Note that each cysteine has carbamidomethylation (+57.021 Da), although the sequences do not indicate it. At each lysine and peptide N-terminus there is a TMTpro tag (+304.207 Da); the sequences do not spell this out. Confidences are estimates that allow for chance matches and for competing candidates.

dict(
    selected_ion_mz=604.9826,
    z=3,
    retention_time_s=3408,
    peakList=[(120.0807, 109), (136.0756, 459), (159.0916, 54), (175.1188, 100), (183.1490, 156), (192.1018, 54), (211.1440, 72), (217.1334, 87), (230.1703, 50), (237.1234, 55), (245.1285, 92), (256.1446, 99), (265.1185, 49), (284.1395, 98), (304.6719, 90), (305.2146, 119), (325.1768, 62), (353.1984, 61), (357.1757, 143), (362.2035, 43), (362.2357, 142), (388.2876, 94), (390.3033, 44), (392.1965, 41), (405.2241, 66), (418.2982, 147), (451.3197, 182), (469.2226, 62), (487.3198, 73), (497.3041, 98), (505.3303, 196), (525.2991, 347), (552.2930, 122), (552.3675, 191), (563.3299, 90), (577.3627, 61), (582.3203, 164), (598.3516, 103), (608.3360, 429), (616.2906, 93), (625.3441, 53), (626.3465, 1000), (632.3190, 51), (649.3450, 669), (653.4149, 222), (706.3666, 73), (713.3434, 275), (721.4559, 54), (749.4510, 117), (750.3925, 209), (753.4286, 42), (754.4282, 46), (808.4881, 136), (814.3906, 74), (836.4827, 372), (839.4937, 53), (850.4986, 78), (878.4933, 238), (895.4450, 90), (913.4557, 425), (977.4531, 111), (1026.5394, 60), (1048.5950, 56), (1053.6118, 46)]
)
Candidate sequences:
1) GYTPIYTPFFM(ox)R: 99%
Modifications: oxidation on M11; Theoretical neutral mass: 1811.9241 Da; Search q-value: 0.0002; Source protein: Serine--tRNA ligase, cytoplasmic (Sars1, P26638); Location: 219-230; Protein's organism: Mus musculus; Residues whose order the peaks leave open: P4-I5, F10-M11
Annotation: 120.0807 [F immonium] | 136.0756 [Y immonium] | 175.1188 [y1+] | 183.1490 [int PI-CO] | 211.1440 [int PI] | 217.1334 [int PF-CO] | 237.1234 [int YT-CO] | 245.1285 [int PF] | 265.1185 [int YT] | 305.2146 [cleaved tag] | 325.1768 [y5-CH4SO++] | 357.1757 [y5++] | 362.2357 [b1+] | 392.1965 [int PFF] | 405.2241 [y3-CH4SO+] | 469.2226 [y3+] | 497.3041 [a2+] | 525.2991 [b2+] | 552.2930 [y4-CH4SO+] | 598.3516 [a3+] | 608.3360 [b3-H2O+] | 616.2906 [y4+] | 626.3465 [b3+] | 649.3450 [y5-CH4SO+] | 713.3434 [y5+] | 750.3925 [y6-CH4SO+] | 808.4881 [a5+] | 814.3906 [y6+] | 836.4827 [b5+] | 913.4557 [y7-CH4SO+] | 977.4531 [y7+] | 1026.5394 [y8-CH4SO+]

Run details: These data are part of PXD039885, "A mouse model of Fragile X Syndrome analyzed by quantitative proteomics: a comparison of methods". This one is from Mus musculus. Recorded for this sample: material: cerebellum; tmt mix: wild type and Fmr1 knockout. Digestion of the proteins employed trypsin. The measurements used Orbitrap Eclipse as the mass spectrometer and HCD for fragmentation.